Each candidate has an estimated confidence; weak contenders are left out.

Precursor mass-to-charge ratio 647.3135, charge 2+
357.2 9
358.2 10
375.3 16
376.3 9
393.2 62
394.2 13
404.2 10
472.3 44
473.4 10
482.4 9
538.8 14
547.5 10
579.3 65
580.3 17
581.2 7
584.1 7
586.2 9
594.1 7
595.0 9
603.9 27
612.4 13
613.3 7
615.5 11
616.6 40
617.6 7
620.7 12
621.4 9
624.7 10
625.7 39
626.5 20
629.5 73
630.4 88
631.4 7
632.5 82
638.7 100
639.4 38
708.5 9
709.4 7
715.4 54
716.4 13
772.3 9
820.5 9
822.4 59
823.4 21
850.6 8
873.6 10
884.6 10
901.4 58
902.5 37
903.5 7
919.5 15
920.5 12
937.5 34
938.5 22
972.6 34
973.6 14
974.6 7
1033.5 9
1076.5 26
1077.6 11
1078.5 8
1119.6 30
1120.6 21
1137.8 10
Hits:
  SIRDNEGEAFR (high, 99%)
PTMs: none
Molecular formula: C53H84N18O20
Calculated mass: 1292.6109 Da
Intensity explained: 56%
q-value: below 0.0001
Protein's organism: Staphylococcus aureus
Neutral mass: 1292.612 Da
Stretches of unproven order: none
What each peak is: 638.7 parent-18(2+) | 579.3 y5 | 393.2 y3 | 822.4 y7 | 901.4 b8 | 715.4 b6 | 472.3 b4 | 902.5 b8+i | 972.6 b9 | 937.5 y8 | 1119.6 b10 | 603.9 y10(2+) | 1076.5 y9-17 | 938.5 y8+i | 823.4 y7+i | 1120.6 b10+i | 580.3 y5+i | 375.3 y3-18 | 973.6 b9+i | 716.4 b6+i | 394.2 y3+i | 1077.6 y9-17+i | 473.4 b4+i | 547.5 y9(2+) | 772.3 b7 | 357.2 b3 | 708.5 y6 | 586.2 b5

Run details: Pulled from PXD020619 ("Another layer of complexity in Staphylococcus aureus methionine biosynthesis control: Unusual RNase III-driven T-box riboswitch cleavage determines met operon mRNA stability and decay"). organism=Staphylococcus aureus subsp. aureus str. Newman. Conditions of this sample: strain: Newman; material: cells; medium: chemically defined medium without methionine; treatment: methionine addition after methionine deprivation; dose: 10 mM methionine; time: 240 min after methionine addition; method: Orbitrap Elite, label-free. Digestion enzyme: trypsin. Fragmented using CID. Low-resolution MS/MS; allow 0.5 m/z on fragment masses.